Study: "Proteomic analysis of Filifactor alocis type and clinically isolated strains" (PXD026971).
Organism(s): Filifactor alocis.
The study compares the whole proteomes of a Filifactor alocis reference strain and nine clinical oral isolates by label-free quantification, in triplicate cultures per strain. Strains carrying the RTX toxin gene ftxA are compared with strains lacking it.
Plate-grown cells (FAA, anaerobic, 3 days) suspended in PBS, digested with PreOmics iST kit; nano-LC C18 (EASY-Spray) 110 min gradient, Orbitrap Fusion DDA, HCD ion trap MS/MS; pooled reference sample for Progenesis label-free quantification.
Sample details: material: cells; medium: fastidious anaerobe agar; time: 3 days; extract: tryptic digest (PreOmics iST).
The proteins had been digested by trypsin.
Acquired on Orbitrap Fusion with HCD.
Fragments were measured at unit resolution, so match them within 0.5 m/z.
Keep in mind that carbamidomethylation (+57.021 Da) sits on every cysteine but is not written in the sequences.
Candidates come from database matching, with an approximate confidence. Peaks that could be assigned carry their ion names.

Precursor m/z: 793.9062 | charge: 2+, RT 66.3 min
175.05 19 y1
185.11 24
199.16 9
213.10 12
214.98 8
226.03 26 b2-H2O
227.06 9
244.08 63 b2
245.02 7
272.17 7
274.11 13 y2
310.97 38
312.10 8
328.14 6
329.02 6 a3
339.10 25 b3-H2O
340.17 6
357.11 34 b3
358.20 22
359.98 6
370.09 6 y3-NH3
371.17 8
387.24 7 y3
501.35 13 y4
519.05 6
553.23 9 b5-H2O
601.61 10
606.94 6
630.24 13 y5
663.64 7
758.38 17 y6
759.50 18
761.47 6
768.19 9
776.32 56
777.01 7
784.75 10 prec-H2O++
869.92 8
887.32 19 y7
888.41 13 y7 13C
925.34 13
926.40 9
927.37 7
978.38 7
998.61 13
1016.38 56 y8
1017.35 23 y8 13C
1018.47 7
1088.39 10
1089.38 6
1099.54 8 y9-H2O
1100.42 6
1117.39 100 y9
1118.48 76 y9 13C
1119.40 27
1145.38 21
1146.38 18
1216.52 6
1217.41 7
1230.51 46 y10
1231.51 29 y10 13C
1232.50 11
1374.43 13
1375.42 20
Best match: ENILTEEQENIVR
ID confidence: 0.99
Molecular formula: C66H111N19O26; Calculated mass: 1585.7948 Da; Error: +1.9 ppm; Explained intensity: 56%